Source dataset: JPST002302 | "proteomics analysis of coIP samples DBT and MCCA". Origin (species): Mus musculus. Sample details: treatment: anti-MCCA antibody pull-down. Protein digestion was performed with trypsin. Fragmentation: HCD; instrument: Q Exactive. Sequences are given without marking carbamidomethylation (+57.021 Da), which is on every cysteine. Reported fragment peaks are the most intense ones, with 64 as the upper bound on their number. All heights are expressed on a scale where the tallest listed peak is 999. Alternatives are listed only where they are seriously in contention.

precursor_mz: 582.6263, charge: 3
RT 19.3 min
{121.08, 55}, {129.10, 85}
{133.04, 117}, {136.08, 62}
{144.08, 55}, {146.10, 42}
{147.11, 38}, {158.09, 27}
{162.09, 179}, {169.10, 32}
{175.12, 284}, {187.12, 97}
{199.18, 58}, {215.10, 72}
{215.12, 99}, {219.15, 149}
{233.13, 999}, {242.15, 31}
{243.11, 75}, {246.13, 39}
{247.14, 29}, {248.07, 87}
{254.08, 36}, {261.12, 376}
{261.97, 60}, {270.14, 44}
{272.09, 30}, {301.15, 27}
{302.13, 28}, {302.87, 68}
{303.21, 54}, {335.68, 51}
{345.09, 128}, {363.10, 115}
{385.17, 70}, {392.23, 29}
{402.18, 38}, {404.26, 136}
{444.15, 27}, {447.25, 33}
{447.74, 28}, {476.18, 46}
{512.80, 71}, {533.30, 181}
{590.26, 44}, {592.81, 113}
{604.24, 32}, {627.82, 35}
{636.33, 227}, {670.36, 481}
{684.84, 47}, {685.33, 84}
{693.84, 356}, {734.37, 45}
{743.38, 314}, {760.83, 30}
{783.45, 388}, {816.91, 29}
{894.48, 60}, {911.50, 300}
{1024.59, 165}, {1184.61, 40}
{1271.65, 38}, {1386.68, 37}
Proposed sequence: (+42.01)-AFVDSCLQLHETKR
P(correct): 0.85
Runners-up: nothing close
Modifications: acetylation on the N-terminus | Formula: C75H120N22O24S | Theoretical neutral mass: 1744.8567 Da | Error: +0.2 ppm | Matched intensity: 82% | Bonds covered: 13 of 13 | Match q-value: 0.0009 | Protein match: Long-chain specific acyl-CoA dehydrogenase, mitochondrial (Acadl, P51174) | Position in protein: 346-359 | Order taken from the database: none
Peak assignments:
imm(C(cam))	133.04
y1-NH3	158.09
y1	175.12
internal VD	215.10
internal FV-CO	219.15
a2	233.13
internal LQ	242.15
b2-H2O	243.11
internal FV	247.14
internal SC	248.07
b2	261.12
internal VDS	302.13
y2	303.21
y5++	335.68
internal DSC-H2O	345.09
internal DSC	363.10
y6++	392.23
internal CLQ	402.18
y3	404.26
y7-H2O++	447.25
y7-NH3++	447.74
internal DSCL	476.18
y8++	512.80
y4	533.30
y9++	592.81
y10-NH3++	627.82
y10++	636.33
y5	670.36
y11-H2O++	684.84
y11-NH3++	685.33
y11++	693.84
y12-H2O++	734.37
y12++	743.38
y6	783.45
y13++	816.91
y7-NH3	894.48
y7	911.50
y8	1024.59
y9	1184.61
y10	1271.65
y11	1386.68